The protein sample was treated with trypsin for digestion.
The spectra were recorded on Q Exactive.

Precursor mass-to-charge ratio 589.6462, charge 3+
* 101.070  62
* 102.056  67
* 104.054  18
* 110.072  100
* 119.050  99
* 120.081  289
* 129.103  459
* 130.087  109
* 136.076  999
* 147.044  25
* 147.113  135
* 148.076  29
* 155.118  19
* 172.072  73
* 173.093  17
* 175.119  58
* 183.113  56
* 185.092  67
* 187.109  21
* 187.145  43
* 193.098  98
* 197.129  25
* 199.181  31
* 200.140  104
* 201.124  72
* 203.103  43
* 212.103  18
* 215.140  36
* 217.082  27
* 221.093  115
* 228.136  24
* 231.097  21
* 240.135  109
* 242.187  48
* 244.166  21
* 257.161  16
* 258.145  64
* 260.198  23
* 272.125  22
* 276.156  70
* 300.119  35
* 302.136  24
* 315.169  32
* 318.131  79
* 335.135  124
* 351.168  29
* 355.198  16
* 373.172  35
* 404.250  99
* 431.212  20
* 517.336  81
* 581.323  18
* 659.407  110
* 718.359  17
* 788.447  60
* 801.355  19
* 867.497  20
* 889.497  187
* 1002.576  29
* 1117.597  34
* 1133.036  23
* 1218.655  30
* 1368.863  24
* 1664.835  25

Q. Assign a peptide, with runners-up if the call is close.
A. YGNLTTDITEAALKEK
Posterior probability: 0.99

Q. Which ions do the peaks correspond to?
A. 147.113: y1, 276.156: y2, 404.250: y3, 517.336: y4, 659.407: y6, 788.447: y7, 889.497: y8, 1002.576: y9, 1117.597: y10, 1218.655: y11, 221.093: b2, 335.135: b3, 129.103: y1-H2O, 130.087: y1-NH3, 258.145: y2-H2O, 193.098: a2, 172.072: int. GN, 185.092: int. TT-H2O, 187.145: int. LT-CO, 197.129: int. LT-H2O, 200.140: int. NL-CO, 203.103: int. TT, 215.140: int. LT, 217.082: int. TD, 228.136: int. NL, 231.097: int. TE, 242.187: int. LK, 272.125: int. EAA, 300.119: int. TTD-H2O, 302.136: int. TEA, 318.131: int. TTD, 373.172: int. TEAA, 431.212: int. LTTD, 102.056: Imm-E, 136.076: Imm-Y

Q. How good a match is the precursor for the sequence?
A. By calculation the m/z is 589.6439, which means an error of +3.9 ppm.